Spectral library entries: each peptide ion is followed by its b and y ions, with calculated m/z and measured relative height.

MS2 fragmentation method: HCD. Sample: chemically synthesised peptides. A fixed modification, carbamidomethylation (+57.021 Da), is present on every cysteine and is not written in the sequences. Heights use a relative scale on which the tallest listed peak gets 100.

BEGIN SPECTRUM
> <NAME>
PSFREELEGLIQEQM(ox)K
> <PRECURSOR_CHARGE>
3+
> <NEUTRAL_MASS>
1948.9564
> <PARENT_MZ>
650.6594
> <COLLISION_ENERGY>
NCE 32
  523.251 / 100 "b9²⁺"
  1045.495 / 95 "b9"
  679.308 / 75 "y5"
  792.392 / 61 "y6"
  1158.579 / 57 "b10"
  373.677 / 41 "b6²⁺"
  551.249 / 40 "y4"
  746.347 / 40 "b6"
  494.740 / 35 "b8²⁺"
  430.219 / 29 "b7²⁺"
  988.473 / 28 "b8"
  859.431 / 24 "b7"
  962.498 / 23 "y8"
  294.148 / 20 "y2"
  396.700 / 18 "y6²⁺"
  579.793 / 17 "b10²⁺"
  926.959 / 17 "y15²⁺"
  147.113 / 14 "y1"
  422.207 / 14 "y3"
  1271.663 / 12 "b11"
  883.443 / 9 "y14²⁺"
  185.092 / 8 "b2"
  488.262 / 8 "b4"
  617.304 / 7 "b5"
  340.158 / 6 "y5²⁺"
  1091.540 / 6 "y9"
  309.156 / 3 "b5²⁺"
  636.335 / 3 "b11²⁺"
  481.752 / 2 "y8²⁺"
  453.242 / 2 "y7²⁺"
END SPECTRUM

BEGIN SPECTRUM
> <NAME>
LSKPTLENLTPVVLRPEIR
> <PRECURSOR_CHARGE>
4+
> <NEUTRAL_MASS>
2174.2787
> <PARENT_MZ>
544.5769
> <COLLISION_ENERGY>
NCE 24
  539.840 / 100 "y9²⁺"
  590.364 / 35 "y10²⁺"
  703.928 / 13 "y12²⁺"
  360.229 / 12 "y9³⁺"
  646.906 / 9 "y11²⁺"
  688.072 / 9 "y18³⁺"
  883.488 / 8 "b8"
  549.314 / 7 "b10²⁺"
  442.248 / 5 "b8²⁺"
  659.061 / 5 "y17³⁺"
  288.203 / 4 "y2"
  498.790 / 4 "b9²⁺"
  769.445 / 4 "b7"
  616.363 / 3 "y16³⁺"
  393.912 / 3 "y10³⁺"
  640.403 / 3 "b6"
  768.449 / 3 "y13²⁺"
  527.319 / 2 "b5"
  385.226 / 2 "b7²⁺"
  996.572 / 2 "b9"
  201.123 / 2 "b2"
  491.314 / 2 "y8²⁺"
  924.041 / 1 "y16²⁺"
  441.780 / 1 "y7²⁺"
  1097.620 / 1 "b10"
  329.218 / 1 "b3"
  175.119 / 1 "y1"
  320.705 / 1 "b6²⁺"
  469.621 / 1 "y12³⁺"
  514.298 / 1 "y4"
  392.245 / 1 "y6²⁺"
  875.515 / 1 "y15²⁺"
  824.991 / 1 "y14²⁺"
  512.635 / 1 "y13³⁺"
  426.271 / 1 "b4"
  431.606 / 1 "y11³⁺"
END SPECTRUM

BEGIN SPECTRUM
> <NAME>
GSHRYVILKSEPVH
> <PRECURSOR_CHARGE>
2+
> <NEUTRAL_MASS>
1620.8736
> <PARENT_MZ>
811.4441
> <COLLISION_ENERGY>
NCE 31
  156.077 / 100 "y1"
  352.198 / 54 "y3"
  1270.690 / 52 "b11"
  733.909 / 40 "b13²⁺"
  1466.811 / 22 "b13"
  813.437 / 19 "b7"
  1054.616 / 18 "b9"
  926.521 / 18 "b8"
  635.849 / 17 "b11²⁺"
  700.353 / 14 "b6"
  696.367 / 11 "y6"
  568.273 / 10 "y5"
  782.933 / 8 "y13²⁺"
  684.375 / 7 "b12²⁺"
END SPECTRUM